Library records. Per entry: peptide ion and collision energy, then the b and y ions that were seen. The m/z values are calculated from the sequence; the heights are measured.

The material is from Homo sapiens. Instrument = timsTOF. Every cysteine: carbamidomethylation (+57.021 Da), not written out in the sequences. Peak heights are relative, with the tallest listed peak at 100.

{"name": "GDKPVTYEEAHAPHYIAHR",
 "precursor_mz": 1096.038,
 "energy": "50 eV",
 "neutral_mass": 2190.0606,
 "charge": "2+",
 "msms": [[659.362,38.6,"y5"],[893.474,64.7,"y7"],[964.511,100.0,"y8"],[1019.468,32.8,"b9"],[1101.570,21.0,"y9"],[1172.607,28.6,"y10"],[1430.692,37.0,"y12"]]}

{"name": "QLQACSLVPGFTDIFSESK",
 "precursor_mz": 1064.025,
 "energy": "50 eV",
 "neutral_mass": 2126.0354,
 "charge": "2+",
 "msms": [[370.208,70.7,"b3"],[597.288,37.9,"y5"],[601.276,100.0,"b5"],[801.392,44.0,"b7"],[900.461,44.0,"b8"],[926.447,32.8,"y8"],[1130.536,67.2,"y10"],[1227.589,31.9,"y11"],[1326.658,17.2,"y12"]]}

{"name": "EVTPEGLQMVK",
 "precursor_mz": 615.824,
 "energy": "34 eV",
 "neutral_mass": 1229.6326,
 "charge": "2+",
 "msms": [[229.118,9.8,"b2"],[246.181,10.7,"y2"],[330.166,18.8,"b3"],[377.222,14.5,"y3"],[427.219,11.8,"b4"],[505.280,13.5,"y4"],[618.364,14.1,"y5"],[675.386,50.9,"y6"],[726.367,8.2,"b7"],[804.428,30.3,"y7"],[854.425,1.1,"b8"],[901.481,100.0,"y8"],[985.466,3.1,"b9"],[1002.529,44.1,"y9"],[1084.534,10.2,"b10"],[1101.597,7.7,"y10"]]}

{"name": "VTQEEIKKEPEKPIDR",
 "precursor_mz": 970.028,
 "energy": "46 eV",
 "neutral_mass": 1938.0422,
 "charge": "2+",
 "msms": [[500.283,100.0,"y4"],[587.267,39.0,"b5"],[628.378,22.0,"y5"],[854.473,42.4,"y7"],[983.516,70.4,"y8"],[1085.584,72.0,"b9"],[1111.611,47.5,"y9"],[1239.706,57.6,"y10"],[1352.790,57.6,"y11"]]}

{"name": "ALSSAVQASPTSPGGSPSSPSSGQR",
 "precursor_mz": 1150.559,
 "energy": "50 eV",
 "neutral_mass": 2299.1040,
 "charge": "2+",
 "msms": [[272.160,63.4,"b3"],[430.230,22.6,"b5"],[529.298,100.0,"b6"],[631.316,34.4,"y6"],[657.357,29.0,"b7"],[718.348,60.2,"y7"],[728.394,75.3,"b8"],[815.426,54.8,"b9"],[902.433,40.9,"y9"],[989.465,51.6,"y10"],[1013.526,36.5,"b11"],[1046.486,46.2,"y11"],[1200.560,45.2,"y13"],[1311.654,81.7,"b15"],[1398.686,54.8,"b16"],[1485.693,29.0,"y16"],[1572.725,40.9,"y17"]]}

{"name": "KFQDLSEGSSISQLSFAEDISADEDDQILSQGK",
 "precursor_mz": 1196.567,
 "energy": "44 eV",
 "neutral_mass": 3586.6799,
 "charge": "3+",
 "msms": [[419.225,32.9,"y4"],[532.309,32.2,"y5"],[632.340,36.2,"b5"],[645.393,25.7,"y6"],[888.479,54.6,"y8"],[913.452,33.5,"b17 2+"],[992.468,29.0,"b9"],[1003.505,24.3,"y9"],[1035.487,100.0,"b19 2+"],[1092.029,29.6,"b20 2+"],[1135.545,38.8,"b21 2+"],[1192.584,62.5,"b11"],[1198.559,47.4,"y22 2+"],[1228.577,64.5,"b23 2+"],[1247.575,32.9,"y11"],[1318.612,29.0,"y12"],[1350.612,71.0,"b25 2+"],[1405.644,25.0,"y13"],[1407.675,21.7,"b13"]]}

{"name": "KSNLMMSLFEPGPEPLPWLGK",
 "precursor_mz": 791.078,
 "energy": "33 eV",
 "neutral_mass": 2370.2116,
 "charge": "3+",
 "msms": [[518.795,80.8,"y9 2+"],[526.767,65.2,"b9 2+"],[574.302,21.5,"b5"],[595.832,74.8,"y11 2+"],[600.350,6.7,"y5"],[660.353,14.1,"y12 2+"],[790.430,33.3,"y14 2+"],[792.374,38.5,"b7"],[810.487,37.8,"y7"],[905.458,27.4,"b8"],[939.530,6.7,"y8"],[1036.583,23.0,"y9"],[1052.527,34.1,"b9"],[1093.604,44.4,"y10"],[1181.569,100.0,"b10"],[1190.657,29.6,"y11"],[1466.768,25.2,"y13"]]}

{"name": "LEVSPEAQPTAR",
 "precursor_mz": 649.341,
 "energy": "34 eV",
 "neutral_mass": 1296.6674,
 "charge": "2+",
 "msms": [[243.134,12.0,"b2"],[342.202,28.6,"b3"],[444.257,14.7,"y4"],[572.315,22.0,"y5"],[643.352,32.1,"y6"],[726.367,26.2,"b7"],[772.395,18.5,"y7"],[854.425,23.2,"b8"],[869.448,83.8,"y8"],[956.480,100.0,"y9"],[1055.548,16.6,"y10"],[1123.563,20.1,"b11"]]}

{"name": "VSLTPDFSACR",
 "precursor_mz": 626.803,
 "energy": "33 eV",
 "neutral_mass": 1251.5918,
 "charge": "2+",
 "msms": [[401.239,28.7,"b4"],[406.187,91.1,"y3"],[493.219,82.2,"y4"],[640.287,54.4,"y5"],[755.314,100.0,"y6"],[760.388,52.5,"b7"],[852.367,65.3,"y7"],[918.457,57.4,"b9"],[953.415,83.2,"y8"],[1066.499,61.4,"y9"],[1153.531,32.7,"y10"]]}

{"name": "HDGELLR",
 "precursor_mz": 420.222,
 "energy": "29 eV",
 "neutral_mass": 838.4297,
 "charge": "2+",
 "msms": [[253.093,62.4,"b2"],[401.287,29.3,"y3"],[530.330,40.2,"y4"],[587.351,51.5,"y5"],[665.325,49.0,"b6"],[702.378,100.0,"y6"]]}

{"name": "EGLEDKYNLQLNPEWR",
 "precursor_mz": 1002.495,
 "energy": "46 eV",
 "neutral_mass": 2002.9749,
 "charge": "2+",
 "msms": [[361.198,100.0,"y2"],[429.198,91.5,"b4"],[587.294,96.2,"y4"],[701.337,55.7,"y5"],[814.421,41.5,"y6"],[942.479,59.4,"y7"],[949.426,12.3,"b8"],[1169.606,9.4,"y9"],[1190.569,32.1,"b10"]]}